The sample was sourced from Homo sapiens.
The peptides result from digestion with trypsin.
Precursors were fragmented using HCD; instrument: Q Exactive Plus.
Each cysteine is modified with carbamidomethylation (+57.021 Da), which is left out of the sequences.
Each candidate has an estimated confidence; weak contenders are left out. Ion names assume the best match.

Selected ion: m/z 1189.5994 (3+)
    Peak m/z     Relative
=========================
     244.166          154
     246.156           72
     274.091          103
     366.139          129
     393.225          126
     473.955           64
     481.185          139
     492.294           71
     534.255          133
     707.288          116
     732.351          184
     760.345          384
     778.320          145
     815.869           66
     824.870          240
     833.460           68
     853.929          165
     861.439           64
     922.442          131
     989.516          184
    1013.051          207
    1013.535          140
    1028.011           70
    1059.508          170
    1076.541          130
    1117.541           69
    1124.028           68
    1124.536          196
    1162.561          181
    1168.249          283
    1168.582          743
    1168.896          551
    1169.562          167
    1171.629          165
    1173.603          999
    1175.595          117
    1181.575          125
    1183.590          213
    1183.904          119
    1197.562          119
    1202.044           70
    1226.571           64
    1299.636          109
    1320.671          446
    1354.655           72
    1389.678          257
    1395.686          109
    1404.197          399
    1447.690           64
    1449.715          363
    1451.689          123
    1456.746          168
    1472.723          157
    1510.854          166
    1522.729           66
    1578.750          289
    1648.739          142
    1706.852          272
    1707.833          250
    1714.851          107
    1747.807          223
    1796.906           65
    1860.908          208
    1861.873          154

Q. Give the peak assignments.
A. 246.156 -> y2, 393.225 -> y3, 492.294 -> y4, 833.460 -> y7, 1076.541 -> y9, 1173.603 -> y10, 1320.671 -> y11, 1449.715 -> y12, 1578.750 -> y13, 1706.852 -> y14, 853.929 -> y14^2, 1404.197 -> y24^2, 1472.723 -> y25^2, 760.345 -> b6, 1117.541 -> b9, 1648.739 -> b14, 824.870 -> b14^2, 1747.807 -> b15, 1860.908 -> b16, 1059.508 -> b18^2, 1124.028 -> b19^2, 1197.562 -> b20^2, 1395.686 -> y24-NH3^2, 815.869 -> b14-H2O^2, 922.442 -> b16-NH3^2, 732.351 -> a6, 1168.249 -> precursor-CH4SO^3, 1183.590 -> precursor-H2O^3, 1183.904 -> precursor-NH3^3, 534.255 -> int. KEEF, 1168.582 -> precursor-CH4SO^3 iso1

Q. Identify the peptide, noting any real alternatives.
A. FSQM[Oxidation]LHPIFEEASDVIKEEFPNENQVVFAR (90%)